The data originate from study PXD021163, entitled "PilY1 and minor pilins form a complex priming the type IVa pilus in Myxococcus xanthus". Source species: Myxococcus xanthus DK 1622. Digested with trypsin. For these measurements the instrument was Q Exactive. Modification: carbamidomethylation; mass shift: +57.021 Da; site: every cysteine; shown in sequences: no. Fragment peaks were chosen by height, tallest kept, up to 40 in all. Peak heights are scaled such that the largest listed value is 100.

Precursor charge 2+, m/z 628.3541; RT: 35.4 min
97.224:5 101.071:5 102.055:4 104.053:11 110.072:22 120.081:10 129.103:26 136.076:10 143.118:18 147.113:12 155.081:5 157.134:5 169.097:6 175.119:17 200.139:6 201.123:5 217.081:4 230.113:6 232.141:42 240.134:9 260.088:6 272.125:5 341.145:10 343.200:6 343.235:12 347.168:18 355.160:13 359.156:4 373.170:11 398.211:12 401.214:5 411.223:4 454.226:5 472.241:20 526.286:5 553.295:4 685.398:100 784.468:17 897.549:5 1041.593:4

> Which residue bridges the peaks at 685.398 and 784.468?
Gap: 99.070 | Match: valine (V) | Residue mass: 99.068

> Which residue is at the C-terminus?
It is arginine (R).

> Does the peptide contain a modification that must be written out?
No, none to report.

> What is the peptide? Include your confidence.
VDGSLVPLKDGR
Confidence: very high, 99%

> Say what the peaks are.
685.398  y6+
232.141  y2+
472.241  b5+
347.168  y3+
784.468  y7+
175.119  y1+
373.170  DGSL internal
341.145  b4-H2O+
260.088  DGS internal
343.200  y6++
897.549  y8+
201.123  SL internal
454.226  b5-H2O+
272.125  b3+
359.156  b4+
553.295  b6-H2O+

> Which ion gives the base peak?
The peak at m/z 685.398 is the ion y6+, which here means the last 6 residues (PLKDGR), charge 1+.

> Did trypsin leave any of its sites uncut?
1, after K9.

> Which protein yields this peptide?
Twitching mobility protein (pilT, Q1DAU3), residues 53 to 64.

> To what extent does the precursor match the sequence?
We calculate m/z 628.3539, so the error is +0.4 ppm.